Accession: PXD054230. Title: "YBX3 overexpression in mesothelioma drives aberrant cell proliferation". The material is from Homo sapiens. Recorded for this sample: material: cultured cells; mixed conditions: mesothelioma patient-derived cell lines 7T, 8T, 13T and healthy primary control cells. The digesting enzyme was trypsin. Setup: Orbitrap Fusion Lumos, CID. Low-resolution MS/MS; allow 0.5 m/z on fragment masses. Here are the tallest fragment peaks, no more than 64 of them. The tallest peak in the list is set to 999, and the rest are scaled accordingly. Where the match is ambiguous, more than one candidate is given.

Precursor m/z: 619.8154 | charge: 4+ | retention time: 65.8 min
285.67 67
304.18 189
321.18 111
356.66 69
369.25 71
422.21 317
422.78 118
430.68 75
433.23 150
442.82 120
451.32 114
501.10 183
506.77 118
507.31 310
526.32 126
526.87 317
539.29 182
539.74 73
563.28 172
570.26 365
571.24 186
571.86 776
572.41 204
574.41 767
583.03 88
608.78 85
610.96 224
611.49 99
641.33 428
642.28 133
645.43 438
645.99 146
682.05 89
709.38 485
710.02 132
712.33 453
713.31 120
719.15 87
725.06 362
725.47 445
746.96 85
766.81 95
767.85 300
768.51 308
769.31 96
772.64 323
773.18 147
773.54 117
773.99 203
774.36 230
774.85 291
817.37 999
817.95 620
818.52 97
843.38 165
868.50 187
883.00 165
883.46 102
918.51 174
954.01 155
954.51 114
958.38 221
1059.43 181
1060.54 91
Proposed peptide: (+304.21)-K(+304.21)FEEFQTDMAAHEER (confidence 0.99)
Mods: a TMTpro tag on the N-terminus and a TMTpro tag on K1
Elemental formula: C96[13C]14H168N24[15N]4O34S
Calculated monoisotopic mass: 2475.2350 Da
Precursor mass error: -1.0 ppm
Cleavages seen: 13 of 14
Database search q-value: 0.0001
From protein: Spectrin alpha chain, non-erythrocytic 1 (SPTAN1, Q13813)
Location: 190-204
Species: Homo sapiens
Residues whose order the peaks leave open: E14-R15
Peak assignments:
y4^2 285.67
y2 304.18
y5^2 321.18
y6^2 356.66
b1^2 369.25
y7^2 422.21
y3 433.23
b2^2 442.82
b3^2 507.31
y4 570.26
b4^2 571.86
y5 641.33
y5 M+1 642.28
b5^2 645.43
b6^2 or a1 709.38
y6 712.33
y6 M+1 713.31
b13^3 725.06
b8^2 817.37
y7 843.38
b9^2 883.00
b10^2 918.51
b11^2 954.01
y8 958.38
y9 1059.43
y9 M+1 1060.54